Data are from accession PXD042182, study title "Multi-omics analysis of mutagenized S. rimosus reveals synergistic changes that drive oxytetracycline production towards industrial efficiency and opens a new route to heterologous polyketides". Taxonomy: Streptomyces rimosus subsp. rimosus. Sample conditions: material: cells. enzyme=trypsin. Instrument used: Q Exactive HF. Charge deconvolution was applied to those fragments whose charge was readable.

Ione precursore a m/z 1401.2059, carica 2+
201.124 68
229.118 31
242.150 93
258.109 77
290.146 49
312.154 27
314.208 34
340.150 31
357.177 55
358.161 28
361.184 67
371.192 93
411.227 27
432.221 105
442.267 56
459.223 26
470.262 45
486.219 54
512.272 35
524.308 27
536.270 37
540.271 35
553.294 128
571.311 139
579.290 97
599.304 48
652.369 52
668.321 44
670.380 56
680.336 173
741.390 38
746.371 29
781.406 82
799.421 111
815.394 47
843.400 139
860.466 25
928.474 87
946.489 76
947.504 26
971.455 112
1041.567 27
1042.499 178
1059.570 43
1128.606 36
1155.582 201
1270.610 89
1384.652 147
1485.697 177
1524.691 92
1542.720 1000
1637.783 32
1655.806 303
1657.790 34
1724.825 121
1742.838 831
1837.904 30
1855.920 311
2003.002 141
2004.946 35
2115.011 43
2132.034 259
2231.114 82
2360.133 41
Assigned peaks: 290.146: y2 +DR, 361.184: y3 +A, 432.221: y4 +A, 579.290: y5 +F, 680.336: y6 +T, 843.400: y7 +Y, 971.455: y8 +Q, 1042.499: y9 +A, 1155.582: y10 +L, 1270.610: y11 +D, 1384.652: y12 +N, 1485.697: y13 +T, 1542.720: y14 +G, 1655.806: y15 +L, 1742.838: y16 +S, 1855.920: y17 +L, 2003.002: y18 +F, 2132.034: y19 +E, 2231.114: y20 +V, 2360.133: y21 +E, 201.124: b2 +SI, 314.208: b3 +L, 442.267: b4 +Q, 571.311: b5 +E, 670.380: b6 +V, 799.421: b7 +E, 946.489: b8 +F, 1059.570: b9 +L, 1637.783: y15-H2O, 1724.825: y16-H2O, 1837.904: y17-H2O, 2115.011: y19-NH3, 553.294: b5-H2O, 652.369: b6-H2O, 781.406: b7-H2O, 1041.567: b9-H2O, 1128.606: b10-H2O, 229.118: int(EV), 242.150: int(LQ), 258.109: int(QE), 340.150: int(EVE-H2O), 357.177: int(QEV), 358.161: int(EVE), 371.192: int(LQE), 470.262: int(LQEV), 486.219: int(QEVE)
Candidate: SILQEVEFLSLGTNDLAQYTFAADR [99%]
Modified residues: none; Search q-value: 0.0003; Organism: Streptomyces rimosus; Neutral mass: 2800.397 Da; Stretches of unproven order: S1-I2, D24-R25